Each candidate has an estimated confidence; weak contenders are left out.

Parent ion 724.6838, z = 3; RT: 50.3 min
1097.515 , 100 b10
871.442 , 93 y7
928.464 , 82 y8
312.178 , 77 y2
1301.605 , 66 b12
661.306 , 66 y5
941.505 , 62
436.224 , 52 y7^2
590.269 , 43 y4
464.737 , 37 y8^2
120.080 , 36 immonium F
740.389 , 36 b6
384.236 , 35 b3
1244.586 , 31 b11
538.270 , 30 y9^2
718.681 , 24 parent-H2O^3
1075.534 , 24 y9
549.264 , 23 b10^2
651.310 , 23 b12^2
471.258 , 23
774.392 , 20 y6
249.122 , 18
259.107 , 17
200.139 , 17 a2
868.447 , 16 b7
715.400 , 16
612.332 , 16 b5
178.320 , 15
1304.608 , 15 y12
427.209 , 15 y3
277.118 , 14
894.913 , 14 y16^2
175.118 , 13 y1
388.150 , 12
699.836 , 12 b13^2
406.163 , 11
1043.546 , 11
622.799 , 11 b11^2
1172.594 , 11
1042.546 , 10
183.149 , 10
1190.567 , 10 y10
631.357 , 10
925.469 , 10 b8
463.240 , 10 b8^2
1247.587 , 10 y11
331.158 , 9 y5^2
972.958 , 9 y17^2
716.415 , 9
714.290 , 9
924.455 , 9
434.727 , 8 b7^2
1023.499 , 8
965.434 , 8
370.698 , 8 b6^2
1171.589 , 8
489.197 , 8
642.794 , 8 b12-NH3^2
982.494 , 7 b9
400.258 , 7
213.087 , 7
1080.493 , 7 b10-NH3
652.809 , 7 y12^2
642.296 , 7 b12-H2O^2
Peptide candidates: {"NLRPMQQGGDFGPLAYDHR": "99%"}
Molecular formula: C94H142N30O28S; Monoisotopic mass: 2171.0331 Da; Mass error: -1.6 ppm; Share of listed intensity explained: 78%; Neutral mass: 2171.030 Da

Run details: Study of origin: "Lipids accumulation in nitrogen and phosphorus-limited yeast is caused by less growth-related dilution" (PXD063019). Species listed for the study: Yarrowia lipolytica and Rhodotorula toruloides. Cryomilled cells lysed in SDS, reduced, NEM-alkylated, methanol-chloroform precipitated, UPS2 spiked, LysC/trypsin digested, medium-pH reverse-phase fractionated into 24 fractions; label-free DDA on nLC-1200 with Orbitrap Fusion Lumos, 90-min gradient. Sample details: strain: IFO0880; material: cells; method: label-free data-dependent acquisition, Orbitrap Fusion Lumos. The enzyme used for digestion was trypsin. Which fragmentation method? HCD.